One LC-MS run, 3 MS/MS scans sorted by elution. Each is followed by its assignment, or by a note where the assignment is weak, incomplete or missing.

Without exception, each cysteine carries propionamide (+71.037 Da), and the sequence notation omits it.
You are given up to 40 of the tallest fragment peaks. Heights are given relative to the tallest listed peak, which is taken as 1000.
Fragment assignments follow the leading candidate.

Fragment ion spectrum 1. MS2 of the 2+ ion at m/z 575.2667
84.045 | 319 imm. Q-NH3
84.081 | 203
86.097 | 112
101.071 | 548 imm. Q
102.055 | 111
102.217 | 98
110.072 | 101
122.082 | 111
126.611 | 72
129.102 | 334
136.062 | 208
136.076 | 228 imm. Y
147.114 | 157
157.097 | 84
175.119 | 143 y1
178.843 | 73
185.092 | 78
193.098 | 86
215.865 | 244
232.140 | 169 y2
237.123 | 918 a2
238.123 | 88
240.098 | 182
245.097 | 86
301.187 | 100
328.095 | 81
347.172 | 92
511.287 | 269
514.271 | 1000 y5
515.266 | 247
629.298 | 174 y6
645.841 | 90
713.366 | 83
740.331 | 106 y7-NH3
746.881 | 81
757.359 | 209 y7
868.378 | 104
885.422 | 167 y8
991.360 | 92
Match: TYQQDPANGR (high)
Measured neutral mass: 1148.519 Da

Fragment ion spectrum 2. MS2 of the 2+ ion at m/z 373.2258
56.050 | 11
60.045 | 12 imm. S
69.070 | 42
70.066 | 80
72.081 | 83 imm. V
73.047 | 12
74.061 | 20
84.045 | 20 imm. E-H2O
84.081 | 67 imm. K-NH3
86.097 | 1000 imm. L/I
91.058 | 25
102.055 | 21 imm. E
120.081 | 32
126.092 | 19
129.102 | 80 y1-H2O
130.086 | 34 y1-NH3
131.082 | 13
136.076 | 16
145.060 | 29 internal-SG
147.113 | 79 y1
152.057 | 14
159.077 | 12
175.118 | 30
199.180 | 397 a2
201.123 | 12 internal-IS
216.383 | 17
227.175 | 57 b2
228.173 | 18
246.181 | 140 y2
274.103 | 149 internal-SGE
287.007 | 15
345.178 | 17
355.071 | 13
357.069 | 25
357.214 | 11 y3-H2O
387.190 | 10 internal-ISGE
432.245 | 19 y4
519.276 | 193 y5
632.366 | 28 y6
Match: IISGEVK (high)
Protein: ADP/ATP translocase (PANT1444_LOCUS9932, A0A7S0HHP4); Residues: 93-99; Measured neutral mass: 744.437 Da

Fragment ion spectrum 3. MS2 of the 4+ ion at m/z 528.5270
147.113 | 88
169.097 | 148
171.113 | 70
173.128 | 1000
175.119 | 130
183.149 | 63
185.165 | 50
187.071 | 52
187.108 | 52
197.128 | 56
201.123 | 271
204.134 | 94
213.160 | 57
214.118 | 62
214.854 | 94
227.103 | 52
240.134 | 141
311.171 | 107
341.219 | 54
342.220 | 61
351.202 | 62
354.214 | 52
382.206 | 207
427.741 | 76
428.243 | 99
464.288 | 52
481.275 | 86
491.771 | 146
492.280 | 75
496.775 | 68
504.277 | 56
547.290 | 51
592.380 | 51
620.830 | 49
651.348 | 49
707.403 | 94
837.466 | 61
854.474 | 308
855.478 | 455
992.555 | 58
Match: no reliable match
Measured neutral mass: 2110.079 Da

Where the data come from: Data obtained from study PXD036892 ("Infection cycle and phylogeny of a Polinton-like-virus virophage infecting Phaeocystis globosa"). Sample details: method: Q Exactive HF. The proteins underwent trypsin digestion. Method used for fragmentation: HCD.